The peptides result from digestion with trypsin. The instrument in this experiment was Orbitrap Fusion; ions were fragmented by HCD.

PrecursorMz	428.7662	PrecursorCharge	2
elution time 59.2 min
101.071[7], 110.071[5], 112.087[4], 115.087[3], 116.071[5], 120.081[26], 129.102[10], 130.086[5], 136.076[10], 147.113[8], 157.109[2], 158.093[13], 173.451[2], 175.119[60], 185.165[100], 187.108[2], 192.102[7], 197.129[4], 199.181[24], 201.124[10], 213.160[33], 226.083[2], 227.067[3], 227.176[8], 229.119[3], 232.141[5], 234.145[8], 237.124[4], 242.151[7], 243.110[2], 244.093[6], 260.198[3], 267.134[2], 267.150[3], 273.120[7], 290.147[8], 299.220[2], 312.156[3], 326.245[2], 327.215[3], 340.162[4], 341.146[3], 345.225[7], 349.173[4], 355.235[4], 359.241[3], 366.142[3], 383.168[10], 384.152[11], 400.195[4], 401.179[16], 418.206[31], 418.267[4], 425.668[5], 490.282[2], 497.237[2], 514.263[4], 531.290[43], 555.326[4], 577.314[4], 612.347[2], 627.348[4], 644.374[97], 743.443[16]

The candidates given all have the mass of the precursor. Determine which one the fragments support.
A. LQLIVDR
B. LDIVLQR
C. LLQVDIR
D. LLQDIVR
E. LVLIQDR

E

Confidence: very strong
Matched peaks: 101.071 is Q immonium, 112.087 is R-NH3 immonium, 157.109 is y1-H2O, 158.093 is y1-NH3, 175.119 is y1, 185.165 is a2, 199.181 is int LI-CO, 213.160 is b2, 227.176 is int LI, 242.151 is int IQ, 244.093 is int QD, 273.120 is y2-NH3, 290.147 is y2, 326.245 is b3, 355.235 is int LIQ, 400.195 is y3-H2O, 401.179 is y3-NH3, 418.206 is y3, 514.263 is y4-NH3, 531.290 is y4, 627.348 is y5-NH3, 644.374 is y5, 743.443 is y6